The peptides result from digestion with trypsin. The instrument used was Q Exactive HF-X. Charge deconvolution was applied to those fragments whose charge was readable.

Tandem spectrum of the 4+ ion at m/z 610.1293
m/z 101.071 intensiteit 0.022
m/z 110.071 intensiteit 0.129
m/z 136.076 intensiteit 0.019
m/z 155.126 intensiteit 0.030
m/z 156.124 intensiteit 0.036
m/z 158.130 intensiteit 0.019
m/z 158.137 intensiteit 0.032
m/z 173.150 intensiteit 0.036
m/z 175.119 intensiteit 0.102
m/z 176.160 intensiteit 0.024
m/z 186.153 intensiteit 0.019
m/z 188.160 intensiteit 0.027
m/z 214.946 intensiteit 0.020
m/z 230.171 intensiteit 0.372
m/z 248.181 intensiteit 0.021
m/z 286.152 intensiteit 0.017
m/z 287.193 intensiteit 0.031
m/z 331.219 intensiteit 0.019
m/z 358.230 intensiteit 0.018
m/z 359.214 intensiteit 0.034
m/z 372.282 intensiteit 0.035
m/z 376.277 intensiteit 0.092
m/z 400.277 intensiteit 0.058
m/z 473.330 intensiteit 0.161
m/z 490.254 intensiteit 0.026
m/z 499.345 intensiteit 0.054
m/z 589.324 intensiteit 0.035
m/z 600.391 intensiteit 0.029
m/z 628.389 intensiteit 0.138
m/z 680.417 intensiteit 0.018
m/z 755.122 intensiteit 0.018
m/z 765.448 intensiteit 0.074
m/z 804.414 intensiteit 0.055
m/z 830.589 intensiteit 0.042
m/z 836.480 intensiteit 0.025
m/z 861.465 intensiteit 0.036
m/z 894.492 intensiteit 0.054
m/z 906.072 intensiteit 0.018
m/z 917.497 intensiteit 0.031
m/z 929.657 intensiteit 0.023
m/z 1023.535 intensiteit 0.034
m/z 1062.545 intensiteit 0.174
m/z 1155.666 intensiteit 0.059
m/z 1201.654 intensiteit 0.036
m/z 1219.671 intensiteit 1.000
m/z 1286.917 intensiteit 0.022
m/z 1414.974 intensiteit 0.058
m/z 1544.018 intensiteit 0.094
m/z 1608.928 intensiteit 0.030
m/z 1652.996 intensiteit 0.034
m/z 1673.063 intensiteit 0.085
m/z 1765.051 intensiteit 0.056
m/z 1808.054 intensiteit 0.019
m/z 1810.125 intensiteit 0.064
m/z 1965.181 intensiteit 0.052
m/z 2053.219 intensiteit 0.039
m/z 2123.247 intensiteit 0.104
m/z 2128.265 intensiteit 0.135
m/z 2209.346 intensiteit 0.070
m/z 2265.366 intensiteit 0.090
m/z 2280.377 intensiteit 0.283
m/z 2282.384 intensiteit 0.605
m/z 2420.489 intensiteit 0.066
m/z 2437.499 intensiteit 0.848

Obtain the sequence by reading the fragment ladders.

Since the precursor at m/z 610.1293 has charge 4+, its neutral mass is 2436.488 Da.

y ladder, starting at 19.018 for water plus a proton, read from the C-terminus:
y1 376.277: +357.259 = K(+229.16)
y2 473.330: +97.053 = P
y3 830.589: +357.259 = K(+229.16)
y4 929.657: +99.068 = V
y5 1286.917: +357.260 = K(+229.16)
y6 1414.974: +128.057 = Q
y7 1544.018: +129.044 = E
y8 1673.063: +129.045 = E
y9 1810.125: +137.062 = H
Remaining mass between the last y ion and MH+: 627.37 = unidentified residues

b ions in order from the N-terminus, measured from a proton (1.007):
b1 287.193: +286.186 = G with the terminal +229.16
b2 400.277: +113.084 = L/I
b3 499.345: +99.068 = V
b4 628.389: +129.044 = E
b5 765.448: +137.059 = H
b6 894.492: +129.044 = E
b7 1023.535: +129.043 = E
b? 1965.181: +941.646 = unidentified residues
What is left from the last b ion to MH+ less water: 454.30 = a gap that fits K(+229.16) + P (order open)

Sequence matched: (tmt)-GIVEHEEQK(tmt)VK(tmt)PK(tmt) (theoretical mass 2436.488 Da). These steps cannot tell L from I.

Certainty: 99%
Peak assignments: y1 = 376.277 | y2 = 473.330 | y3 = 830.589 | y4 = 929.657 | y5 = 1286.917 | y6 = 1414.974 | y7 = 1544.018 | y8 = 1673.063 | y9 = 1810.125 | b1 = 287.193 | b2 = 400.277 | b3 = 499.345 | b4 = 628.389 | b5 = 765.448 | b6 = 894.492 | b7 = 1023.535 | b11 = 1965.181 | a2 = 372.282 | a4 = 600.391 | precursor = 2437.499 | immonium Q = 101.071 | immonium H = 110.071 | tag ion = 230.171